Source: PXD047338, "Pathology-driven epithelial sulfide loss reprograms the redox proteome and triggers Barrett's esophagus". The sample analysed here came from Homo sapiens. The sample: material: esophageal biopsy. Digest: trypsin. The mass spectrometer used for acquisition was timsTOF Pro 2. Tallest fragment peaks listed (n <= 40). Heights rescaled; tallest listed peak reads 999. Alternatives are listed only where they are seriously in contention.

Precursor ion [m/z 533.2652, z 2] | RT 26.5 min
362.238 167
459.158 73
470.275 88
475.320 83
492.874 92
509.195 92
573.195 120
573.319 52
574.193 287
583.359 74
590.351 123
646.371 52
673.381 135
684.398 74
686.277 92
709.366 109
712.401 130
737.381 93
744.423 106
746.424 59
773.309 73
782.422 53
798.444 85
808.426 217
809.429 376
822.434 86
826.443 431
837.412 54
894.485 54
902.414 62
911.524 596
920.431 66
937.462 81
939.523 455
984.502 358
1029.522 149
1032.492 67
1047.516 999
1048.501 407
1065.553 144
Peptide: QEAM(+15.99)DISKK
Confidence: 99%
Also possible: none
Modified residues: oxidation on M4
Formula: C43H76N12O17S
Calculated mass: 1064.5172 Da
Error: -1.3 ppm
Share of listed intensity explained: 21%
Backbone bonds with an ion: 6 of 8
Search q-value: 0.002
Source protein: 14-3-3 protein sigma (SFN, P31947)
Protein's organism: Homo sapiens
Neutral mass: 1064.516 Da
Termini: one end was not made by the enzyme
Order not fixed by the main ion series: S7-K9
Peak annotations:
- 362.238: y3
- 475.320: y4
- 590.351: y5
- 737.381: y6
- 808.426: y7
- 937.462: y8
- 573.319: y5-17
- 673.381: y6-64
- 744.423: y7-64
- 920.431: y8-17
- 459.158: b4-17
- 573.195: b5-18
- 686.277: b6-18
- 773.309: b7-18